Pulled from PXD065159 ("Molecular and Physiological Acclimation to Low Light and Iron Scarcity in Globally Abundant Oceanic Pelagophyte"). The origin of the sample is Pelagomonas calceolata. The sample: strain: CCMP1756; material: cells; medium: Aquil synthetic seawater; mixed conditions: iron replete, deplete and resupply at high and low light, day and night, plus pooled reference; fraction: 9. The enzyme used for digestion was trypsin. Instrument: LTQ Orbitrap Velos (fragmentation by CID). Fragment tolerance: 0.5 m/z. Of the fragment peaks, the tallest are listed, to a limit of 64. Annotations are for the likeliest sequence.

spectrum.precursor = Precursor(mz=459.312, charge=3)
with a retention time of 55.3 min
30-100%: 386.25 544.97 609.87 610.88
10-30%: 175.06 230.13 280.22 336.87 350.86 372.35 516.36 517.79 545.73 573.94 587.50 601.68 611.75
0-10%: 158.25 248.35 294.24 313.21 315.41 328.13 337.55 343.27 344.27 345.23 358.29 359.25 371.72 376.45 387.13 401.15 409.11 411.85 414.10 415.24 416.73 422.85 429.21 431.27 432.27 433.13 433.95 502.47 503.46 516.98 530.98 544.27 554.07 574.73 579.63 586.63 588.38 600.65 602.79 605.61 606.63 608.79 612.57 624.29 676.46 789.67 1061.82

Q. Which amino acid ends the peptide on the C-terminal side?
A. Arginine, R.

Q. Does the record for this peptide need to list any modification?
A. Yes. On the peptide: a TMT 6/10/11-plex tag on the N-terminus and a TMT 6/10/11-plex tag on K1.

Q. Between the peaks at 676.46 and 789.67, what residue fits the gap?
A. Difference 113.21, in line with leucine or isoleucine (L/I) (residue mass 113.08).

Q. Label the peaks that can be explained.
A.
  175.06 y1+
  345.23 y3+
  230.13 y4++
  605.61 y5+
  676.46 y6+
  789.67 y7+
  587.50 b1+
  294.24 b1++
  350.86 b2++
  386.25 b3++
  516.36 b5++
  544.97 b6++
  601.68 b7++
  588.38 b1+ iso1
  606.63 y5+ iso1

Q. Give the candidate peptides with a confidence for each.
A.
* (+229.16)-K(+229.16)LAFLGLR 99%